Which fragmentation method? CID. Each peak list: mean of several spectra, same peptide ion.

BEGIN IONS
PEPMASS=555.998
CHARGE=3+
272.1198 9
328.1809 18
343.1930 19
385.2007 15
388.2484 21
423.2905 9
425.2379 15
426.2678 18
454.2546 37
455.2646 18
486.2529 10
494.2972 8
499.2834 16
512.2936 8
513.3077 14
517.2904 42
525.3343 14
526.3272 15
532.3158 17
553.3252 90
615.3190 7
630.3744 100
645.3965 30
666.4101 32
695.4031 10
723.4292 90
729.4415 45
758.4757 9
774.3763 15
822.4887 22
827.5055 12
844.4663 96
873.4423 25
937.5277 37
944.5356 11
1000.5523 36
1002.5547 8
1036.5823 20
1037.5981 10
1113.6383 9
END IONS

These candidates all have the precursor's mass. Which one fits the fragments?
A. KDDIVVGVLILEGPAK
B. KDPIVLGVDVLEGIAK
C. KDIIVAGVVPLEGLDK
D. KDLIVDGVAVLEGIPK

Candidate B. How many b and y ions match? 0 for A, 14 for B, 0 for C and 0 for D.

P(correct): 0.99
Peak labels: y4+ = 388.2484; y5+ = 517.2904; y6+ = 630.3744; y7+ = 729.4415; y8+ = 844.4663; y10+ = 1000.5523; y11+ = 1113.6383; b4+ = 454.2546; b5+ = 553.3252; b6+ = 666.4101; b7+ = 723.4292; b8+ = 822.4887; b9+ = 937.5277; b10+ = 1036.5823; y5-H2O+ = 499.2834; a4+ = 426.2678; a5+ = 525.3343; GVD internal = 272.1198; DVL internal = 328.1809; LGVD internal = 385.2007; PIVL internal = 423.2905; DPIV internal = 425.2379; b4+ isotope = 455.2646; b10+ isotope = 1037.5981